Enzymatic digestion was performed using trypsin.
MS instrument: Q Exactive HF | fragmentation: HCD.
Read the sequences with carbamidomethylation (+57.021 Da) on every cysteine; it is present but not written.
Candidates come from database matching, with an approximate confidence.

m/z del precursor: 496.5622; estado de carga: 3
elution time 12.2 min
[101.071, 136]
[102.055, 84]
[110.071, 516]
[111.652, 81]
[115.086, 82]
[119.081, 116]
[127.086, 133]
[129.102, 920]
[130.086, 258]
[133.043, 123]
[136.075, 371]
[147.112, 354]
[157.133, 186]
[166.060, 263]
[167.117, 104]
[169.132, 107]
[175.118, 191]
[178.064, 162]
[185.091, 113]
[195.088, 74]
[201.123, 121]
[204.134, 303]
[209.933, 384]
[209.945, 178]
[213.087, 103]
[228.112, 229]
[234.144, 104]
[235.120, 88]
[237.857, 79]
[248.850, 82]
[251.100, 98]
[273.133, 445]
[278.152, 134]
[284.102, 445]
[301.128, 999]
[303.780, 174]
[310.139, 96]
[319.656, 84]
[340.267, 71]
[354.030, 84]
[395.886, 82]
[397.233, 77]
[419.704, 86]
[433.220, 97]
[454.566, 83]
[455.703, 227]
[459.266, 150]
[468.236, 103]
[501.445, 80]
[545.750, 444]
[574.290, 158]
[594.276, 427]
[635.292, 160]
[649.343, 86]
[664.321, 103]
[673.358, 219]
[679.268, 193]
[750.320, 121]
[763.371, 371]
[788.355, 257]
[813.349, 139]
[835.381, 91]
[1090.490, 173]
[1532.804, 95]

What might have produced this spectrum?
  YHPPDKDYGHMK (near certain, 99%)

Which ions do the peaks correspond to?
mz,ion
301.13,b2
129.10,y1-18
110.07,immonium H
273.13,a2
545.75,y9^2
594.28,y10^2
136.08,immonium Y
147.11,y1
130.09,y1-17
1090.49,y9
635.29,y5
278.15,y2
750.32,y6
310.14,internal-PPD

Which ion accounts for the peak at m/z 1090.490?
The peak at m/z 1090.490 is y9: the last 9 residues (PDKDYGHMK), charge 1+.

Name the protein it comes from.
Protein phosphatase inhibitor 2-like (LOC116294811, A0A6P8I0D8, Actinia tenebrosa), residues 49 to 60.

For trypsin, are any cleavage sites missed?
The count is 1, after K6.

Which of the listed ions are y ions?
y1, y2, y5, y6, y9 and y10.